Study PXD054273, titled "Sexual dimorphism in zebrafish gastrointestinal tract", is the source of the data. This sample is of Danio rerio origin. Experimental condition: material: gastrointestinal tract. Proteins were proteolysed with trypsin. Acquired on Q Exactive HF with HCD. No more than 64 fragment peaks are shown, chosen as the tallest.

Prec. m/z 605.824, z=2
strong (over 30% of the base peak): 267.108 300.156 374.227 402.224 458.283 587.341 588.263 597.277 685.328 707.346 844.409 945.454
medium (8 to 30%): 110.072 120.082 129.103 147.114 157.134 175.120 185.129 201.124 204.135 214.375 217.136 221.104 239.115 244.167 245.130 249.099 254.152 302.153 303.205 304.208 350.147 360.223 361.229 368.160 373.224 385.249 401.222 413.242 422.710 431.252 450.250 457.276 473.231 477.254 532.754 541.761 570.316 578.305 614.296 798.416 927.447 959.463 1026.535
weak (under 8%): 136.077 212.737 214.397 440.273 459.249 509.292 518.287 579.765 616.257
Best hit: LADIIASDQHK - 90%
PTMs: none
Molecular formula: C52H87N15O18
Calculated monoisotopic mass: 1209.6354 Da
Matched intensity: 23%
Backbone bonds with an ion: 6 of 10
Species: Danio rerio
Residues whose order the peaks leave open: L1-A2, S7-H10
Fragment annotation:
110.072 → H immonium
129.103 → y1-H2O+
147.114 → y1+
157.134 → a2+
185.129 → b2+
300.156 → b3+
385.249 → a4+
413.242 → b4+
597.277 → y5-NH3+
614.296 → y5+
685.328 → y6+
798.416 → y7+
1026.535 → y9+